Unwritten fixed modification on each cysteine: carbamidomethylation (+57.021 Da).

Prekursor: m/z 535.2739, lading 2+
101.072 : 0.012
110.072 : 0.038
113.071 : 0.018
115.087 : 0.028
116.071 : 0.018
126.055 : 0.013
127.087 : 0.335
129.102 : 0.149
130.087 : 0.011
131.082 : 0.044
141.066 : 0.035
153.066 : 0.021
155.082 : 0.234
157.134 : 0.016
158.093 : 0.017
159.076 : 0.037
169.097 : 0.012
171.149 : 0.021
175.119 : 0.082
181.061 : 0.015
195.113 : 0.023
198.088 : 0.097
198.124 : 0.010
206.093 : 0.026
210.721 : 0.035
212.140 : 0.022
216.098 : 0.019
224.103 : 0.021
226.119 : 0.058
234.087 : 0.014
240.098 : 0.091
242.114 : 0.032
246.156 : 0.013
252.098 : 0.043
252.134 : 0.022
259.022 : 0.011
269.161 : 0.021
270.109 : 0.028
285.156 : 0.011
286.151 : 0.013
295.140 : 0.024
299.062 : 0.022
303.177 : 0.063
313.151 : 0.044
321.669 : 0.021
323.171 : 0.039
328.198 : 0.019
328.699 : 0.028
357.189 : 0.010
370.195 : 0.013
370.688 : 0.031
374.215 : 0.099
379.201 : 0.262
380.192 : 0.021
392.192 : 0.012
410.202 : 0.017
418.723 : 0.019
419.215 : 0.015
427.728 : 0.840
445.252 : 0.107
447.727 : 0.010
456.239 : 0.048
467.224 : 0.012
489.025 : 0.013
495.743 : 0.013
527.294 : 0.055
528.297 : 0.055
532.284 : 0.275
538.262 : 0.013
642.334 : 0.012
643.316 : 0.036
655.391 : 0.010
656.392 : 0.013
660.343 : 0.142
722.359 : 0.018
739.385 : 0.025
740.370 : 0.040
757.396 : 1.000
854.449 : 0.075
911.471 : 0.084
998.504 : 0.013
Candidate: ASGPPQSAAGAR (confidence 99%)
Chemical formula: C43H72N16O16 | Monoisotopic mass: 1068.5312 Da | Error: +1.9 ppm | Matched intensity: 83% | Cleavages seen: 11 of 11 | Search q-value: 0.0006 | Precursor neutral mass: 1068.533 Da | Stretches of unproven order: none
Peak labels: 101.07: immonium Q | 127.09: GP-CO internal | 131.08: a2 | 141.07: b2-H2O | 155.08: GP internal | 158.09: y1-NH3 | 159.08: b2 | 175.12: y1 | 195.11: PP internal | 198.09: b3-H2O | 198.12: PQ-CO internal | 216.10: b3 | 224.10: SGP-H2O internal | 226.12: PQ internal | 242.11: SGP internal | 246.16: y2 | 252.13: GPP internal | 285.16: a4 | 286.15: y3-NH3 | 295.14: b4-H2O | 303.18: y3 | 313.15: b4 | 321.67: y7-H2O^2 | 323.17: PPQ internal | 357.19: y4-NH3 | 370.20: y8-H2O^2 | 370.69: y8-NH3^2 | 374.22: y4 | 379.20: y8^2 | 380.19: GPPQ internal | 392.19: b5-H2O | 410.20: b5 | 418.72: y9-H2O^2 | 419.22: y9-NH3^2 | 427.73: y9^2 | 445.25: y5 | 447.73: y10-NH3^2 | 456.24: y10^2 | 532.28: y6 | 538.26: b6 | 642.33: y7-H2O | 643.32: y7-NH3 | 660.34: y7 | 739.39: y8-H2O | 740.37: y8-NH3 | 757.40: y8 | 854.45: y9 | 911.47: y10 | 998.50: y11

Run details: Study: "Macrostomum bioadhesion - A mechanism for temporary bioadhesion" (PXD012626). The sample comes from Macrostomum lignano. Digestion of the proteins employed trypsin. Which instrument and fragmentation? Q Exactive and HCD.